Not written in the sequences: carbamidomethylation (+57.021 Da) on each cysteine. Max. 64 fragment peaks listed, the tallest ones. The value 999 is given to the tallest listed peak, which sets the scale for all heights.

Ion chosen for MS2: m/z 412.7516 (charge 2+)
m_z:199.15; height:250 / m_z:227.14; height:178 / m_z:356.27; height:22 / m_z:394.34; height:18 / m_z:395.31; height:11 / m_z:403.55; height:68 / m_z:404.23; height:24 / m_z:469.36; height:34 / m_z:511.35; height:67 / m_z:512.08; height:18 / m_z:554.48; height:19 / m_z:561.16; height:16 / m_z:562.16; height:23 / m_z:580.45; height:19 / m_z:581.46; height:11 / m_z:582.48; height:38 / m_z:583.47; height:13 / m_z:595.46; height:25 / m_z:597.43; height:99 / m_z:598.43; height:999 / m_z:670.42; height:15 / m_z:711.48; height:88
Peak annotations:
469.36 y4
598.43 y5
711.48 y6
227.14 b2
356.27 b3
670.42 b6
199.15 a2
Proposed sequence: LIENSIK[Label:13C(6)15N(2)]
P(correct): 0.99
Competing matches: -
Precursor error: -1.0 ppm; Share of listed intensity explained: 77%; Bonds covered: 4 of 6; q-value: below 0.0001; Observed mass: 823.489 Da; Residues whose order the peaks leave open: N4-I6

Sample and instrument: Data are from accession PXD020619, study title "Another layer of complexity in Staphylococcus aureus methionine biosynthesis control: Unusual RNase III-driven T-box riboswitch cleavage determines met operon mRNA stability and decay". The biological material was derived from Staphylococcus aureus subsp. aureus str. Newman. Proteolytic enzyme: trypsin. Fragmented by CID. Fragment masses are of low resolution, good to about 0.5 m/z.